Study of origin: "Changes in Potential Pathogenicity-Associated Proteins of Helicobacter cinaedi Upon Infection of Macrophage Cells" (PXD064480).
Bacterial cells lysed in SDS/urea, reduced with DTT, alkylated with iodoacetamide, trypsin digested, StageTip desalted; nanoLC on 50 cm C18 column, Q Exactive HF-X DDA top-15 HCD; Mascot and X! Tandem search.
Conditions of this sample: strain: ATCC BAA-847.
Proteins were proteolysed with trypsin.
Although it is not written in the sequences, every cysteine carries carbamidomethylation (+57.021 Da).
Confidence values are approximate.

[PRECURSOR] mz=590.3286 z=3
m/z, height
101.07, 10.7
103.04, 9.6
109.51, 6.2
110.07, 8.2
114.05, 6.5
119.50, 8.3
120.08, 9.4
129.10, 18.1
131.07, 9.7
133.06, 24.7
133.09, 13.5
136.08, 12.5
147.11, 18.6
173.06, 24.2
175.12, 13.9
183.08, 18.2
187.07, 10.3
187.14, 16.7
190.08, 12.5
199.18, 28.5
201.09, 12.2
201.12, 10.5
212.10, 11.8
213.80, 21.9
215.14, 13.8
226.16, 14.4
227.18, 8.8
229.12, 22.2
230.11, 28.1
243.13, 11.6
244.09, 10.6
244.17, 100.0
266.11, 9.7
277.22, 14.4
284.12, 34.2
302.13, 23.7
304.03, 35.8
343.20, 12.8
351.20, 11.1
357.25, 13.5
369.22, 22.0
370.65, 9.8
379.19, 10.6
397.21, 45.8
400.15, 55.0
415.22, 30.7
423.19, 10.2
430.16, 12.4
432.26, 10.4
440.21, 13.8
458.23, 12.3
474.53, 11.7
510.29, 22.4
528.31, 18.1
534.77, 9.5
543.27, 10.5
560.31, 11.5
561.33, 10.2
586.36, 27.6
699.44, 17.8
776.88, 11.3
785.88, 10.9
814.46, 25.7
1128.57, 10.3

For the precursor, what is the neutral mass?
1767.964 Da. Working: subtract the proton mass 1.00728 from the m/z, then multiply by 3.

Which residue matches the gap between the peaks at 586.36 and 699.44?
The interval measures 113.08 and matches leucine or isoleucine (L/I), residue mass 113.08.

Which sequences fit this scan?
1) EATLIIDAQDLTQIPK | 0.99

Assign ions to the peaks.
244.17 -> y2, 397.21 -> b4-18, 284.12 -> b3-18, 415.22 -> b4, 586.36 -> y5, 302.13 -> b3, 510.29 -> b5-18, 147.11 -> y1, 183.08 -> b2-18, 129.10 -> y1-18, 528.31 -> b5, 699.44 -> y6, 226.16 -> y2-18, 357.25 -> y3, 343.20 -> internal LTQ, 430.16 -> internal DAQD, 201.09 -> b2, 101.07 -> Imm-Q

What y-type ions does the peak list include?
y1, y2, y3, y5 and y6.

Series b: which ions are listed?
b2, b3, b4 and b5.

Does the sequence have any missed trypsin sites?
No, none.

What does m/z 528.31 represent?
m/z 528.31 corresponds to b5, i.e. the first 5 residues (EATLI), charge 1+.